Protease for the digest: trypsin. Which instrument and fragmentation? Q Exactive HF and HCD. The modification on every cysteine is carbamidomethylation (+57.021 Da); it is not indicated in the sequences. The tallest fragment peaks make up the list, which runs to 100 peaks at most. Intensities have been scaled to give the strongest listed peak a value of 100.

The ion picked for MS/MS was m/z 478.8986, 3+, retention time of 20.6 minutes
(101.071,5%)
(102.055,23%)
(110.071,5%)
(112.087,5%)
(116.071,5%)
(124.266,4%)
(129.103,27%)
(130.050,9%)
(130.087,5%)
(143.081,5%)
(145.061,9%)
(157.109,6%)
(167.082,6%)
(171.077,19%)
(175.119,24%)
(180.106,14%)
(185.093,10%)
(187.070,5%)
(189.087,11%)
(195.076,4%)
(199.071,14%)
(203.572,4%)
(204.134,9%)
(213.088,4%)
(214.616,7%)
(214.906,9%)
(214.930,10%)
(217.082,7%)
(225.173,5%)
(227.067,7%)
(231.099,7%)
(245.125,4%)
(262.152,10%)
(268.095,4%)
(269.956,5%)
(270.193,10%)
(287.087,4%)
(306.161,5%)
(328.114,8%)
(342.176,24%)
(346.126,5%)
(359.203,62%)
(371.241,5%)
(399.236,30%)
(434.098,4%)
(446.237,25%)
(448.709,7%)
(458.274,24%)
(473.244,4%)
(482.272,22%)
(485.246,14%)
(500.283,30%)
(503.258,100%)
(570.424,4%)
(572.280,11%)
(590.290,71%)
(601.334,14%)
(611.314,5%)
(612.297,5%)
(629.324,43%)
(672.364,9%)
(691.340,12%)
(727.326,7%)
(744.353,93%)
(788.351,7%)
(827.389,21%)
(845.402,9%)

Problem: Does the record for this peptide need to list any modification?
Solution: No, none to report.

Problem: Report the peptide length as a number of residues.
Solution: Residues: 13.

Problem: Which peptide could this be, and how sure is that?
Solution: RLETEDTSGSPSR (confidence 0.99)

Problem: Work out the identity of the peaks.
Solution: 102.055 is Imm-E; 112.087 is Imm-R-17; 145.061 is int. SG; 157.109 is y1-18; 167.082 is int. SP-18; 171.077 is int. TS-18; 175.119 is y1; 180.106 is y3^2+; 185.093 is int. SP; 189.087 is int. TS; 199.071 is int. DT-18; 213.088 is int. ET-18; 214.616 is y4-18^2+; 217.082 is int. DT; 231.099 is int. ET; 245.125 is y2-17; 262.152 is y2; 270.193 is b2; 306.161 is b5-18^2+; 328.114 is int. TED-18; 342.176 is y3-17; 346.126 is int. TED; 359.203 is y3; 371.241 is a3; 399.236 is b3; 446.237 is y4; 482.272 is b4-18; 485.246 is y5-18; 500.283 is b4; 503.258 is y5; 572.280 is y6-18; 590.290 is y6; 601.334 is a5; 611.314 is b5-18; 612.297 is b5-17; 629.324 is b5; 691.340 is y7; 727.326 is b6-17; 744.353 is b6; 788.351 is y8-18; 827.389 is b7-18; 845.402 is b7

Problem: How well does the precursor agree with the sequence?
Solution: Expected m/z 478.8988; deviation -0.5 ppm.